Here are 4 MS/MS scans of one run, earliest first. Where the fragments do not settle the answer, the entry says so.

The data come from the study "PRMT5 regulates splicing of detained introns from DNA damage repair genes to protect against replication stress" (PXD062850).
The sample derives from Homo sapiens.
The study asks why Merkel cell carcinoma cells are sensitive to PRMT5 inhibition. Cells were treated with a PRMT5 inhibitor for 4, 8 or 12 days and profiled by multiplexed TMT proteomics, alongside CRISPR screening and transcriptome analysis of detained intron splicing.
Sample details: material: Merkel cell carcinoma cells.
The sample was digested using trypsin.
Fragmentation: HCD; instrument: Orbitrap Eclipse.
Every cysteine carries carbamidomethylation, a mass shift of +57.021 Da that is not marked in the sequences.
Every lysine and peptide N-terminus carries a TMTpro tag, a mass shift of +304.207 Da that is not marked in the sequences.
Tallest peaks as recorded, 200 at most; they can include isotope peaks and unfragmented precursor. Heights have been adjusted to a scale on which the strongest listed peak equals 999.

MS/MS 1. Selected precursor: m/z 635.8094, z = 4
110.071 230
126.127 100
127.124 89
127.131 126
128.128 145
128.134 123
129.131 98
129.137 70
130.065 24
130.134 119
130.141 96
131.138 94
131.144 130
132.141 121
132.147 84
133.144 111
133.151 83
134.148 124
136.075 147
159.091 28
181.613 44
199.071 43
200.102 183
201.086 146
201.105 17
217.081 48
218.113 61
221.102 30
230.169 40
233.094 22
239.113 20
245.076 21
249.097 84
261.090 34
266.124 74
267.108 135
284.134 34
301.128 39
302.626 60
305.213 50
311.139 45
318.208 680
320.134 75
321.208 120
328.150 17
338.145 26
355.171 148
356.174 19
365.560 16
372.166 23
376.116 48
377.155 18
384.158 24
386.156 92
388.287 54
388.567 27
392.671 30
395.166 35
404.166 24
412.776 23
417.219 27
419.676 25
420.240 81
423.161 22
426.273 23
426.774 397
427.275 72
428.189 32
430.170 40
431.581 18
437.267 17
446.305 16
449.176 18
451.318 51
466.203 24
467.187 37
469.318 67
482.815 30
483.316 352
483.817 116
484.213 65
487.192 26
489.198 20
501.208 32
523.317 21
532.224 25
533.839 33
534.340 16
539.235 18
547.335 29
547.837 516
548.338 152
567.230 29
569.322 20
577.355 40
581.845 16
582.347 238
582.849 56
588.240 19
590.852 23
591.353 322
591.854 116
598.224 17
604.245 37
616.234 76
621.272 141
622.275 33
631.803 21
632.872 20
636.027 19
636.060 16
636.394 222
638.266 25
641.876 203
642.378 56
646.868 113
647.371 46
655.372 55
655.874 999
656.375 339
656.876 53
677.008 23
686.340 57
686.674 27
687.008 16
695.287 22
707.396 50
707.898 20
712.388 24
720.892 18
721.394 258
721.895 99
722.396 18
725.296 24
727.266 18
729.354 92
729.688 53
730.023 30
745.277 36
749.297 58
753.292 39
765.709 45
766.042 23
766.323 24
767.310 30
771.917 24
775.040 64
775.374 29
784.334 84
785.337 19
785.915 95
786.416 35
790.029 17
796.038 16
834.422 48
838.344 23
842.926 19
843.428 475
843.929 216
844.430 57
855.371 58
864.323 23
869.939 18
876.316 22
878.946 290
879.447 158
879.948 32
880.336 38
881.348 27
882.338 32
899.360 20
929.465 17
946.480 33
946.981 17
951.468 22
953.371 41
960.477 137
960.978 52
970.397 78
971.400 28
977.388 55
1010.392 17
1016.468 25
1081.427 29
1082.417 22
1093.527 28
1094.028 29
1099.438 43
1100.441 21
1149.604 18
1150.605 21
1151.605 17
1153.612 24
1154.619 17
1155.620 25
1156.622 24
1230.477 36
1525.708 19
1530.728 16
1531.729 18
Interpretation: DKLESEMEDAYHEHQA
ID confidence: secure, 99%
Modifications: only the fixed ones
Molecular formula: C96[13C]14H168N24[15N]4O38S
Error: -2.4 ppm
Bonds covered: 14 of 15
Annotated peaks: b6++ 655.87, b4++ 547.84, b9++ 843.43, b2++ 426.77, b3++ 483.32, b6++ isotope 656.38, b5++ 591.35, b10++ 878.95, b7++ 721.39, b5-H2O++ 582.35, imm H 110.07, b9++ isotope 843.93, y2-H2O 200.10, b10++ isotope 879.45, b4++ isotope 548.34, y3 355.17, imm Y 136.08, y2-NH3 201.09, reporter 128.13, y5 621.27, b11++ 960.48, int(HE) 267.11, reporter 131.14, reporter 127.13, reporter 134.15, reporter 128.13, reporter 132.14, reporter 130.13, b3++ isotope 483.82, b5++ isotope 591.85, b6-H2O++ 646.87, reporter 133.14, reporter 126.13, b7++ isotope 721.90, reporter 129.13, reporter 130.14, b8++ 785.92, reporter 131.14, int(HEH-H2O) 386.16, b13+++ 729.35, reporter 127.12, y6 784.33, reporter 132.15, int(HE-H2O) 249.10, reporter 133.15, b1 420.24, y8 970.40, int(HQ) 266.12, b2++ isotope 427.28, reporter 129.14, y4 484.21, b14+++ 775.04, y2 218.11, y5-NH3++ 302.63, y7 855.37, b12+++ 686.34, b9++ 2nd isotope 844.43, b5-H2O++ isotope 582.85, b13+++ isotope 729.69, b6++ 2nd isotope 656.88, b11++ isotope 960.98, whole tag 305.21, int(ES) 217.08, int(MED) 376.12, b9-H2O++ 834.42, b6-H2O++ isotope 647.37, y5++ 311.14, y9 1099.44, int(ES-H2O) 199.07, y8-NH3 953.37, int(YHE) 430.17, int(YH) 301.13, y4-NH3 467.19, y5-NH3 604.25, y10 1230.48, b8++ isotope 786.42, int(EHQ) 395.17, int(EM) 261.09, y5 isotope 622.28, y7++ 428.19, b10++ 2nd isotope 879.95, int(AYHE) 501.21, y6++ 392.67, b13+++ 2nd isotope 730.02, y6-NH3 767.31, y9-H2O 1081.43, b14+++ isotope 775.37, int(YHEH) 567.23, b13++ isotope 1094.03, b13++ 1093.53, y8 isotope 971.40, b12+++ isotope 686.67, int(DAYH) 487.19, y3-NH3 338.15, int(HEHQ) 532.22, y7-NH3++ 419.68, int(HEH) 404.17, y6-H2O 766.32, y4-H2O 466.20, y6-NH3++ 384.16, b7-H2O++ 712.39, int(AYH) 372.17, y7-NH3 838.34, b11-H2O++ 951.47, int(EM-CO) 233.09, int(ED) 245.08, y9 isotope 1100.44, int(HE-CO) 239.11, y6 isotope 785.34, y3 isotope 356.17, int(EHQ-H2O) 377.16, b10-H2O++ 869.94, b7++ 2nd isotope 722.40, y2-H2O isotope 201.11, b12+++ 2nd isotope 687.01

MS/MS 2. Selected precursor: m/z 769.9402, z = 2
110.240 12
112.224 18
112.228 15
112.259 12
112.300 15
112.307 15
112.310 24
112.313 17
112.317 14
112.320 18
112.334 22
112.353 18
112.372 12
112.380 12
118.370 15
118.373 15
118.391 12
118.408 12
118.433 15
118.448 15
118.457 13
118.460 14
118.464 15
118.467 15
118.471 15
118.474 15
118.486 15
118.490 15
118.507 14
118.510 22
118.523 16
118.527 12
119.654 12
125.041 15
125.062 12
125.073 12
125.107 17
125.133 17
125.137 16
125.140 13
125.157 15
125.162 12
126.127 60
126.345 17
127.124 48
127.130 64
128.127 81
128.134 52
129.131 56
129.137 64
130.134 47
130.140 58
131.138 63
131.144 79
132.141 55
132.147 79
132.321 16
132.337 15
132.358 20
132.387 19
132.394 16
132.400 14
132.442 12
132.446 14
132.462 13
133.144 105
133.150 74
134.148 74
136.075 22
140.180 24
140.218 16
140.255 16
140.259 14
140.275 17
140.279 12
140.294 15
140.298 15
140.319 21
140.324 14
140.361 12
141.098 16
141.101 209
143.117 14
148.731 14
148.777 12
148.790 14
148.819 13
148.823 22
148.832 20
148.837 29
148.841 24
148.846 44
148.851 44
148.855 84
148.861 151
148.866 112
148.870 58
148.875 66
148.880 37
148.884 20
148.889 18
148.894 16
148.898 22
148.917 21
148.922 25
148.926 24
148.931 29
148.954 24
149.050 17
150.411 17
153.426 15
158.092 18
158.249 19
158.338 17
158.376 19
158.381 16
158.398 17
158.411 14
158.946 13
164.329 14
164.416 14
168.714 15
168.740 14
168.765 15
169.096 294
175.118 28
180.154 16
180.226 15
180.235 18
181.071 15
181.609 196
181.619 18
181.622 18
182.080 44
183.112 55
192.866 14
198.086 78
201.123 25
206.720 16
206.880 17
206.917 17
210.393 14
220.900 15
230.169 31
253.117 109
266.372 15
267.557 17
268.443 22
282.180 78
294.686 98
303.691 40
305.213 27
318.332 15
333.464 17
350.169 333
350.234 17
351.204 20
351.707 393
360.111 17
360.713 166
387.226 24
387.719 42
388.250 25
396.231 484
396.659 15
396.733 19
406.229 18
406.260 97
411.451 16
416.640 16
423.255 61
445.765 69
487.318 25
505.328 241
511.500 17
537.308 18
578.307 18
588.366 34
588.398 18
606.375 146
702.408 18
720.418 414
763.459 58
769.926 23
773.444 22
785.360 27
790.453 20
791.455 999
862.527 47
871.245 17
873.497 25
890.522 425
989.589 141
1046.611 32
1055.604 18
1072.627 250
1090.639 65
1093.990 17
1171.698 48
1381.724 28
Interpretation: TVTNAVVTVPAY
ID confidence: secure, 99%
Modifications: only the fixed ones
Molecular formula: C64[13C]7H116N14[15N]2O21
Error: -1.2 ppm
Bonds covered: 11 of 11
Annotated peaks: b5 791.46, b6 890.52, b4 720.42, y3 350.17, int(PA) 169.10, b8-H2O 1072.63, b2 505.33, int(PA-CO) 141.10, b3 606.38, b7 989.59, y2 253.12, reporter 133.14, b1 406.26, reporter 128.13, reporter 131.14, reporter 132.15, reporter 134.15, reporter 133.15, b8 1090.64, reporter 129.14, reporter 127.13, reporter 131.14, reporter 126.13, a5 763.46, reporter 130.14, reporter 129.13, int(VT-H2O) 183.11, reporter 132.14, reporter 128.13, b9-H2O 1171.70, reporter 127.12, reporter 130.13, a6 862.53, y1 182.08, b3-H2O 588.37, whole tag 305.21, b6-NH3 873.50, b2-H2O 487.32, int(VT) 201.12, b5-H2O 773.44, imm Y 136.08, b4-H2O 702.41

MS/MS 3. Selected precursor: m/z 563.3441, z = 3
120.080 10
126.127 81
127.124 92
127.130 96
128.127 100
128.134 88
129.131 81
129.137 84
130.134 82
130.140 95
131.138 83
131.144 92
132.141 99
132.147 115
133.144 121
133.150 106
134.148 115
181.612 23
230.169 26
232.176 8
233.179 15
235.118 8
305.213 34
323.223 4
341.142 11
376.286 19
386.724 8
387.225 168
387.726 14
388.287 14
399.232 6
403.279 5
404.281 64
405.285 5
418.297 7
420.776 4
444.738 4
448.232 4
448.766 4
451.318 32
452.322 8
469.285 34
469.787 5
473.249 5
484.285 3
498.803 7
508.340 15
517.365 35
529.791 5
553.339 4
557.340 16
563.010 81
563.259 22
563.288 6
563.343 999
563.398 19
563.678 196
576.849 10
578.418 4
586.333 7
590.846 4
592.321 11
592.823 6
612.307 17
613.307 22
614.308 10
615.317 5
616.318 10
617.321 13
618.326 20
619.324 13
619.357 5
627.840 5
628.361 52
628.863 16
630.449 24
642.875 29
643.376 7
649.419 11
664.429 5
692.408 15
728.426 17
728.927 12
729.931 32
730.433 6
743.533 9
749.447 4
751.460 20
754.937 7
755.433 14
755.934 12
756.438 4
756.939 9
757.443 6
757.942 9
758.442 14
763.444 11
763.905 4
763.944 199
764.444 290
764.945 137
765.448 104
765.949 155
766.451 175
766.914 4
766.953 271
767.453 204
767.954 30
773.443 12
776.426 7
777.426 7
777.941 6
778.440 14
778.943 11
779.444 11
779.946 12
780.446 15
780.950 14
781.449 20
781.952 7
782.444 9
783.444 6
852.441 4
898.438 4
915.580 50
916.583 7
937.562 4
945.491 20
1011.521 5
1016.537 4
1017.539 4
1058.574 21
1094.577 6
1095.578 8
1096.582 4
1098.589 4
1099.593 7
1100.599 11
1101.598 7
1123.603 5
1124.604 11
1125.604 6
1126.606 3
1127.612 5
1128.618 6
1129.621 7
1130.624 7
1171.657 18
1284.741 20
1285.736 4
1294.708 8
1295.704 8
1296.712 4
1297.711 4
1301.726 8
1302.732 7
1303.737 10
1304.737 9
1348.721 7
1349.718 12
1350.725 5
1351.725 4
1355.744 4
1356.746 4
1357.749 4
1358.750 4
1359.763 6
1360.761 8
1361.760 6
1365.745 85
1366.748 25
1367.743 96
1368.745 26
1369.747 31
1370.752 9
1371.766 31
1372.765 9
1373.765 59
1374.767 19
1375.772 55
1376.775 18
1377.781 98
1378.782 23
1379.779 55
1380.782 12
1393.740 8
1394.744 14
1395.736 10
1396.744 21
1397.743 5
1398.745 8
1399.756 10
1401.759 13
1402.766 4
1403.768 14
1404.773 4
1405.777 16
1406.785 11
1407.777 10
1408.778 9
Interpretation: no confident match

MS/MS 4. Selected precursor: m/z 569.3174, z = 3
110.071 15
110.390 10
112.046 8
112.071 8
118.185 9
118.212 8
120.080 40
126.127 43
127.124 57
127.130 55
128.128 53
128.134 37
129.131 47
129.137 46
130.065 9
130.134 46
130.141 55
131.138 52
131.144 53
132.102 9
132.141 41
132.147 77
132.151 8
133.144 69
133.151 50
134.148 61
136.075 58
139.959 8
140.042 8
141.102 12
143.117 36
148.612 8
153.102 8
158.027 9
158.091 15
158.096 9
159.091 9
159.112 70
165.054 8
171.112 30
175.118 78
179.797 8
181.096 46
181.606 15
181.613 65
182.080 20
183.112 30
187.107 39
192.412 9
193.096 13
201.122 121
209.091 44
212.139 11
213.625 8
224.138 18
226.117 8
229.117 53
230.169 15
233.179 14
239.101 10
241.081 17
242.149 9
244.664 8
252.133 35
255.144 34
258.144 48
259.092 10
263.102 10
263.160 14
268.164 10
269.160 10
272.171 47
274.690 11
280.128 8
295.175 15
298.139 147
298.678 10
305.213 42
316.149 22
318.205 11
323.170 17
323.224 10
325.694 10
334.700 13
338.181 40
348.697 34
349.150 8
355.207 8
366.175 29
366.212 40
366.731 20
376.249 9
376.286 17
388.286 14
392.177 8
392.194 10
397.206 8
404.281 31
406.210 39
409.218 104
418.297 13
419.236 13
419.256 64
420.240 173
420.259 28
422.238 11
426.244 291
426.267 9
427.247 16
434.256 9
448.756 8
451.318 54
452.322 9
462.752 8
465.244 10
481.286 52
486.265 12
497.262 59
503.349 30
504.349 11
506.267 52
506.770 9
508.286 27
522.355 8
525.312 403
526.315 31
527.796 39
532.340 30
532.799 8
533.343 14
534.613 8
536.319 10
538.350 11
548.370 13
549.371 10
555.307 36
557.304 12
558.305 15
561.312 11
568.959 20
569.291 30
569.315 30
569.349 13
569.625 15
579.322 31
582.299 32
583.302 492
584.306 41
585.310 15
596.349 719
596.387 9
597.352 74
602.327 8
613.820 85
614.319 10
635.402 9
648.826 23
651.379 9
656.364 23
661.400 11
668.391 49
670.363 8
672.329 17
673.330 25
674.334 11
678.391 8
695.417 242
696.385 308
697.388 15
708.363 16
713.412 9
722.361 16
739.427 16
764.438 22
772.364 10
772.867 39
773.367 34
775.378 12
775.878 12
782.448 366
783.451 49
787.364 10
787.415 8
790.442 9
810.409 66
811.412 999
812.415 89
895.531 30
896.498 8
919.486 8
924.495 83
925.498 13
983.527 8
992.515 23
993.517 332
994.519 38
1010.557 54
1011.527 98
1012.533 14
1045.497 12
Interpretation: DYIDISVAVAT[-18.0106]PR
ID confidence: probable, 90%
Modifications: dehydration on T11
Molecular formula: C71[13C]7H125N17[15N]2O23
Error: -4.0 ppm
Bonds covered: 12 of 12
Annotated peaks: b4 811.41, y6 596.35, b2 583.30, y5 525.31, y8 782.45, b6-H2O 993.52, b3 696.39, y4 426.24, y7 695.42, b1 420.24, int(DIS-H2O) 298.14, int(IS) 201.12, y4-NH3 409.22, b6 1011.53, b4 isotope 812.42, b5 924.50, y1 175.12, reporter 132.15, y6 isotope 597.35, int(SV-CO) 159.11, reporter 133.14, reporter 134.15, imm Y 136.08, reporter 127.12, reporter 127.13, reporter 130.14, y10 1010.56, reporter 128.13, reporter 131.14, int(ID) 229.12, reporter 131.14, reporter 133.15, y8 isotope 783.45, a3 668.39, int(SVA) 258.14, y2 272.17, reporter 129.13, reporter 129.14, int(T[-18.0106]P) 181.10, reporter 130.13, reporter 126.13, whole tag 305.21, b2 isotope 584.31, reporter 132.14, y3-NH3 338.18, int(SV) 187.11, b6-H2O isotope 994.52, reporter 128.13, int(VA-CO) 143.12, a2 555.31, int(AT[-18.0106]P) 252.13, y2-NH3 255.14, y5 isotope 526.32, y6-NH3 579.32, int(IS-H2O) 183.11, int(VA) 171.11, y9 895.53, p+++ 569.32, y5-NH3 508.29, int(DIS) 316.15, y8-H2O 764.44, y4 isotope 427.25, b3 isotope 697.39, b2 2nd isotope 585.31, y1-NH3 158.09, y5++ 263.16, b6 isotope 1012.53, b5 isotope 925.50, y6++ 298.68, int(AVA) 242.15, int(T[-18.0106]P-CO) 153.10, a5 896.50, y3 355.21, y7-NH3 678.39, int(YID) 392.18, reporter 132.15, y4++ 213.63, a6 983.53